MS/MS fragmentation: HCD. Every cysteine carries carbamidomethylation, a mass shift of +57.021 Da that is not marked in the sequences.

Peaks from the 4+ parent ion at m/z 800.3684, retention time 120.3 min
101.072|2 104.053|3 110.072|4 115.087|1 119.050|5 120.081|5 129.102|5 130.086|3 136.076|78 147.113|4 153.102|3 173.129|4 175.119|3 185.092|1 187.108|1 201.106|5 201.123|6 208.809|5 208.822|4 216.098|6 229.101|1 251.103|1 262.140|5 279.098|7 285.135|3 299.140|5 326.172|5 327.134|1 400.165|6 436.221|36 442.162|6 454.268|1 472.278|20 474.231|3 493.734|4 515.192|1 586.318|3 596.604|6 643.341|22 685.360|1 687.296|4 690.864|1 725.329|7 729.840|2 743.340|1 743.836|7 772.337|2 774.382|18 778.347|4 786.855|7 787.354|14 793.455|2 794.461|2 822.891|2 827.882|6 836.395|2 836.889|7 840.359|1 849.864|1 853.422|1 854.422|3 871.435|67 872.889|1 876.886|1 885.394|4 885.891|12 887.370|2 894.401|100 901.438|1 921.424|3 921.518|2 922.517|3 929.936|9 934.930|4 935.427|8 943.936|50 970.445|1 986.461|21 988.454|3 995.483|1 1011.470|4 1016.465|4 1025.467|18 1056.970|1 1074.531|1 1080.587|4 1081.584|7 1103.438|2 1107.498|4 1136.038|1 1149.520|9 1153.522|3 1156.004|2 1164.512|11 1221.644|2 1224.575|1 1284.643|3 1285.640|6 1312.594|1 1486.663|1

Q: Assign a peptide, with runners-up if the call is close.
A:
* TNFNSAHDTDRNLSVDVYYDPMGNPLDK, near certain

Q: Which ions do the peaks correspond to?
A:
104.053  imm. M
110.072  imm. H
120.081  imm. F
129.102  y1-H2O
130.086  y1-NH3
136.076  imm. Y
147.113  y1
173.129  internal-LS-CO
187.108  internal-SV
201.106  internal-PM-CO
201.123  internal-LS
216.098  b2
229.101  internal-PM
251.103  internal-YD-CO
262.140  y2
279.098  internal-YD
299.140  internal-YY-CO
326.172  internal-PLD
327.134  internal-YY
400.165  internal-PMGN
436.221  y8^2+
442.162  internal-YYD
454.268  y4-H2O
472.278  y4
493.734  y9^2+
586.318  y5
596.604  b16^3+
643.341  y6
687.296  b12^2+
743.836  b13^2+
772.337  b7
774.382  y7
778.347  b14-H2O^2+
787.354  b14^2+
827.882  b15-H2O^2+
836.889  b15^2+
853.422  y8-H2O
871.435  y8
885.394  b16-H2O^2+
885.891  b16-NH3^2+
887.370  b8
894.401  b16^2+
934.930  b17-H2O^2+
935.427  b17-NH3^2+
943.936  b17^2+
986.461  y9
1016.465  b18-H2O^2+
1025.467  b18^2+
1103.438  b10
1149.520  y10
1156.004  b20-NH3^2+
1164.512  b20^2+
1312.594  y11
1486.663  b13

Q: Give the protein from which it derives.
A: Protein-glutamine gamma-glutamyltransferase E (TGM3, Q08188), residues 295 to 322.